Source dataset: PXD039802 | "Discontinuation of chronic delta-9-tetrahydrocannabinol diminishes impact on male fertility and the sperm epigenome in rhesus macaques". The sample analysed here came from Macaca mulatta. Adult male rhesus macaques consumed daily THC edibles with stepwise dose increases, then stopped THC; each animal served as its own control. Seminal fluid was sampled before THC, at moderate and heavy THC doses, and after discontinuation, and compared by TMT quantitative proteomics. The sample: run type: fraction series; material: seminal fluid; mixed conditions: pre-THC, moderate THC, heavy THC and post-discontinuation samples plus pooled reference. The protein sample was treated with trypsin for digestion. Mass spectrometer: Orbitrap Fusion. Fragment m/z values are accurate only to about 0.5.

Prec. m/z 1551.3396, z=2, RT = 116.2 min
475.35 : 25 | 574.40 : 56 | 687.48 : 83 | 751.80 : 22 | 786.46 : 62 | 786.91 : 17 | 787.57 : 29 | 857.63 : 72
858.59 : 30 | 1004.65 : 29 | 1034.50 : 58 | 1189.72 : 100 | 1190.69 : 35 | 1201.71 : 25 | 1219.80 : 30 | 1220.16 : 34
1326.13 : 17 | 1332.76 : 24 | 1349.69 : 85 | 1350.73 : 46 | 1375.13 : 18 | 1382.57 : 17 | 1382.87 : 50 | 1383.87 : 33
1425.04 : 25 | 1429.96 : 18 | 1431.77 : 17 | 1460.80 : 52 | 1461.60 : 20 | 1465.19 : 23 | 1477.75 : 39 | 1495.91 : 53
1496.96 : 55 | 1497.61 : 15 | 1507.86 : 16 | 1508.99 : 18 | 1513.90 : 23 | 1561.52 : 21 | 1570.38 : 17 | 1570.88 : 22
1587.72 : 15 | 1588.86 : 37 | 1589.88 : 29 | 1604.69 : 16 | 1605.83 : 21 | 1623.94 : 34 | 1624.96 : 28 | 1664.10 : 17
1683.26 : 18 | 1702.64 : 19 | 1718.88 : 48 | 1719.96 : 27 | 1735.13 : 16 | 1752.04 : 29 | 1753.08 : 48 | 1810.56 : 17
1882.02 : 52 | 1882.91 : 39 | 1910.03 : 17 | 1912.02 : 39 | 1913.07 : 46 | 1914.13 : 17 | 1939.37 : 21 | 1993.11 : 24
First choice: (tmtpro)-GLVLVAFSQYLQQC(cam)PFEEHVK(tmtpro) at M+1
ID confidence: moderate
Precursor neutral mass: 3100.665 Da (M+1 peak)
Fragment ions:
475.35 : 25 = b2 | 574.40 : 56 = b3 | 687.48 : 83 = y3 or b4 | 751.80 : 22 = none | 786.46 : 62 = b5 | 786.91 : 17 = none | 787.57 : 29 = none | 857.63 : 72 = b6
858.59 : 30 = b6 isotope | 1004.65 : 29 = b7 | 1034.50 : 58 = none | 1189.72 : 100 = y7 | 1190.69 : 35 = y7 isotope | 1201.71 : 25 = b9-H2O | 1219.80 : 30 = b9 | 1220.16 : 34 = none
1326.13 : 17 = none | 1332.76 : 24 = y8-NH3 | 1349.69 : 85 = y8 | 1350.73 : 46 = y8 isotope | 1375.13 : 18 = none | 1382.57 : 17 = none | 1382.87 : 50 = b10 | 1383.87 : 33 = b10 isotope
1425.04 : 25 = none | 1429.96 : 18 = none | 1431.77 : 17 = none | 1460.80 : 52 = none | 1461.60 : 20 = none | 1465.19 : 23 = none | 1477.75 : 39 = y9 | 1495.91 : 53 = b11
1496.96 : 55 = b11 isotope | 1497.61 : 15 = none | 1507.86 : 16 = none | 1508.99 : 18 = none | 1513.90 : 23 = none | 1561.52 : 21 = none | 1570.38 : 17 = none | 1570.88 : 22 = none
1587.72 : 15 = y10-H2O | 1588.86 : 37 = none | 1589.88 : 29 = none | 1604.69 : 16 = none | 1605.83 : 21 = y10 | 1623.94 : 34 = b12 | 1624.96 : 28 = b12 isotope | 1664.10 : 17 = none
1683.26 : 18 = none | 1702.64 : 19 = none | 1718.88 : 48 = y11 | 1719.96 : 27 = y11 isotope | 1735.13 : 16 = none | 1752.04 : 29 = b13 | 1753.08 : 48 = none | 1810.56 : 17 = none
1882.02 : 52 = y12 | 1882.91 : 39 = y12 isotope | 1910.03 : 17 = none | 1912.02 : 39 = b14 | 1913.07 : 46 = b14 isotope | 1914.13 : 17 = none | 1939.37 : 21 = none | 1993.11 : 24 = none